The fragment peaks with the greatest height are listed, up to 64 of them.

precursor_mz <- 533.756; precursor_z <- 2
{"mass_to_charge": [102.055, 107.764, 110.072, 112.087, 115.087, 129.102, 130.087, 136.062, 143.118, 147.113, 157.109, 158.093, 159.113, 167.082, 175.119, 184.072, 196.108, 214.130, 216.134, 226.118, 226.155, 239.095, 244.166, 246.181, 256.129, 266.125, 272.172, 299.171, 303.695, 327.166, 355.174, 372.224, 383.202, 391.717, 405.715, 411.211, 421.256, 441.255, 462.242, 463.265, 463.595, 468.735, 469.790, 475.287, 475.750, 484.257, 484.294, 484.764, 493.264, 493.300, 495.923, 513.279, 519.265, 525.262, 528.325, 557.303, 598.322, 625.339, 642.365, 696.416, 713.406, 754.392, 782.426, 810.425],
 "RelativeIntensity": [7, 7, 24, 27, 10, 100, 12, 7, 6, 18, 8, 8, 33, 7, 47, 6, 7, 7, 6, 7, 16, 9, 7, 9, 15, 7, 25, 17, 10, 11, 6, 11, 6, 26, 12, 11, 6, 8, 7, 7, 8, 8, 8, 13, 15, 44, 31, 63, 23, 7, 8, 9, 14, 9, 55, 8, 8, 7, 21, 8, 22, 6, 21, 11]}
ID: SVS[Phospho]ANPKQR (very strong, 99%)
Mods: phosphorylation on S3
Elemental formula: C40H72N15O17P
Theoretical neutral mass: 1065.4968 Da
Explained intensity: 38%
Bond coverage: 4 of 8
Precursor neutral mass: 1065.497 Da
Assignments: 175.12: y1, 528.33: y4, 642.37: y5, 713.41: y6, 157.11: y1-H2O, 158.09: y1-NH3, 625.34: y5-NH3, 782.43: y7-H3PO4, 391.72: y7-H3PO4++, 441.26: y8-H3PO4++, 256.13: b3-H3PO4, 327.17: b4-H3PO4, 159.11: a2, 484.76: precursor-H3PO4++, 525.26: precursor-NH3++, 112.09: immonium R-NH3

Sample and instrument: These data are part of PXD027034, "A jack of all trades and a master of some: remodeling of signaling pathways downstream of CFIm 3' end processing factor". In terms of species, the sample is from Homo sapiens. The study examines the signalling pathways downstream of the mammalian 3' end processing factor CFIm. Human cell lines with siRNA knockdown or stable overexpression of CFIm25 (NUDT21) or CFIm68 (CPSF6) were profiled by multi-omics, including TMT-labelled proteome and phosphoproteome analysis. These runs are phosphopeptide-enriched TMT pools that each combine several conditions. Recorded for this sample: material: cultured cells (cell line). MS used: Q Exactive HF.